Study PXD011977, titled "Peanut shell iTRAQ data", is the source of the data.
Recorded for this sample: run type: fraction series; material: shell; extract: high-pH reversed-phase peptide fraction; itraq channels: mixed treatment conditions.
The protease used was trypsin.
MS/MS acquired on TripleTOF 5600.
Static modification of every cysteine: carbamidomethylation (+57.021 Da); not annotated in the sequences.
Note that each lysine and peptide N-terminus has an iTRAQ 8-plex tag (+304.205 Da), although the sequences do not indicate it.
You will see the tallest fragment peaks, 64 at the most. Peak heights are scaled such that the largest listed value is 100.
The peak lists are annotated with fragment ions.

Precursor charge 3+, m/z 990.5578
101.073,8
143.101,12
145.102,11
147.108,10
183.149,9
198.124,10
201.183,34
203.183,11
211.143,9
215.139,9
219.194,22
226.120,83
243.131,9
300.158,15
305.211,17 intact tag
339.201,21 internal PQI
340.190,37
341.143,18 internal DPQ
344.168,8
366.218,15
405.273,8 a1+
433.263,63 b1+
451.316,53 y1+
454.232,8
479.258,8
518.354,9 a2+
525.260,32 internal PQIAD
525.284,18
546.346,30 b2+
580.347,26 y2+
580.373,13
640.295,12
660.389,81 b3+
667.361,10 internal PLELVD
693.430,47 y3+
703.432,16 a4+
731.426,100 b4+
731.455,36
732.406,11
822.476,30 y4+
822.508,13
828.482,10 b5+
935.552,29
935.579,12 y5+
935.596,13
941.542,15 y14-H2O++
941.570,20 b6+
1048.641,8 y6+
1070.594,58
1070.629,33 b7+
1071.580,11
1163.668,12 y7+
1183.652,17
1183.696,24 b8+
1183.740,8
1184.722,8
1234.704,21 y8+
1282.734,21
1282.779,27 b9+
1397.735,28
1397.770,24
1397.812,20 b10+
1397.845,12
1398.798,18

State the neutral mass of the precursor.
Result 2968.652 Da; calc: (m/z − 1.00728) × 3.

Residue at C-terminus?
Lysine (K)

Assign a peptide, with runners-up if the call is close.
QLNAPLELVDPQIADIIELEK
Match confidence: 0.99

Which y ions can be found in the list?
y1, y2, y3, y4, y5, y6, y7 and y8.

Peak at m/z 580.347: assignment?
The ion observed at m/z 580.347 is y2+. It represents the last 2 residues (EK), charge 1+.

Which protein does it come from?
Serine hydroxymethyltransferase (Ahy_B03g062877, A0A444ZVK8), residues 51 to 71.